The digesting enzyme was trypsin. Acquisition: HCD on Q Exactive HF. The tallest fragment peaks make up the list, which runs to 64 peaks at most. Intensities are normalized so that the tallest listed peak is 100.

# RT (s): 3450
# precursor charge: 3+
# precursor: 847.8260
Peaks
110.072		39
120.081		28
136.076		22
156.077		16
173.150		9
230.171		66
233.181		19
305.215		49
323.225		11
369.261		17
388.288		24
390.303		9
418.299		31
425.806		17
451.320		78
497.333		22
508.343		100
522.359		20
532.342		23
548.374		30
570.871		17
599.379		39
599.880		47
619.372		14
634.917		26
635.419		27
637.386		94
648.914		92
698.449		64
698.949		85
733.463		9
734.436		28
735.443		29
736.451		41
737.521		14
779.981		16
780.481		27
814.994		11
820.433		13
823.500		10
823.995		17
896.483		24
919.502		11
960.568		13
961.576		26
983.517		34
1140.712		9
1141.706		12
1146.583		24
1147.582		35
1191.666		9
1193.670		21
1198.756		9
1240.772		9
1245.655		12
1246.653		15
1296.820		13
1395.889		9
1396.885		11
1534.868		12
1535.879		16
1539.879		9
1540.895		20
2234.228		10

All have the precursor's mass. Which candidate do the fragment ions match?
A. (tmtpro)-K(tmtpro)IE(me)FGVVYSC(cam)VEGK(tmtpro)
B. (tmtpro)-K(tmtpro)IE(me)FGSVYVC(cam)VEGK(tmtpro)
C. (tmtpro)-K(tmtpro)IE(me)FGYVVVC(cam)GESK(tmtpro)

The answer is (tmtpro)-K(tmtpro)IE(me)FGVVYSC(cam)VEGK(tmtpro), option A.

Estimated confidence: strong, 90%
Identified fragments: immonium F 120.081 | immonium Y 136.076 | intact tag 305.215 | b1++ 369.261 | b2++ 425.806 | y1 451.320 | b3++ 497.333 | y2 508.343 | b4++ 570.871 | b5++ 599.379 | b5++ 13C 599.880 | y3-H2O 619.372 | y3 637.386 | b6++ 648.914 | b7++ 698.449 | b7++ 13C 698.949 | y4 736.451 | b1 737.521 | b8++ 779.981 | b8++ 13C 780.481 | b9++ 823.500 | b9++ 13C 823.995 | y5 896.483 | y6 983.517 | y7 1146.583 | y7 13C 1147.582 | y8 1245.655 | y8 13C 1246.653 | b6 1296.820 | b7 1395.889 | b7 13C 1396.885